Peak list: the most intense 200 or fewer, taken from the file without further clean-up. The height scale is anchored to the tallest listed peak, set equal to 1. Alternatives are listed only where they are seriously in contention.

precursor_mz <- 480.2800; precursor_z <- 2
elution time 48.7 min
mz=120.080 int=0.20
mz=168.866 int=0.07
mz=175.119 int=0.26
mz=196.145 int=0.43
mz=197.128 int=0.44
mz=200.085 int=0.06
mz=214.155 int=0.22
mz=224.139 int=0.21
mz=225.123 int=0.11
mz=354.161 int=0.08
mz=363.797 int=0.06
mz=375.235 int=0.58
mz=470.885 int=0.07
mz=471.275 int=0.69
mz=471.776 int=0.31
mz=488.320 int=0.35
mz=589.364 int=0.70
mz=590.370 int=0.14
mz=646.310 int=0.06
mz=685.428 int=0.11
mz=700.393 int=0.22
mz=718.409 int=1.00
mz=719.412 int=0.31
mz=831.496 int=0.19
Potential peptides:
  QLETLSIR (confidence 0.99)
Modifications: none
Formula: C41H74N12O14
Calculated monoisotopic mass: 958.5447 Da
Share of listed intensity explained: 78%
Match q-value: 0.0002
Species: Homo sapiens
Cleavage: one end was not made by the enzyme
Order not shown by the fragments: S6-I7
Peak labels: 718.41 (y6) | 589.36 (y5) | 471.28 (precursor-H2O++) | 375.24 (y3) | 488.32 (y4) | 471.78 (precursor-H2O++ M+1) | 719.41 (y6 M+1) | 175.12 (y1) | 214.16 (a2) | 700.39 (y6-H2O) | 224.14 (b2-H2O) | 831.50 (y7) | 590.37 (y5 M+1) | 225.12 (b2-NH3) | 354.16 (b3-NH3)

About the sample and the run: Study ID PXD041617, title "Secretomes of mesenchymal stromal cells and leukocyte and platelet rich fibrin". Derived from Homo sapiens. Sample conditions: material: L-PRF conditioned medium; extract: conditioned medium, 3 kDa ultrafiltration. Proteins were proteolysed with trypsin. The spectra come from LTQ Orbitrap Elite, and fragmentation was by HCD.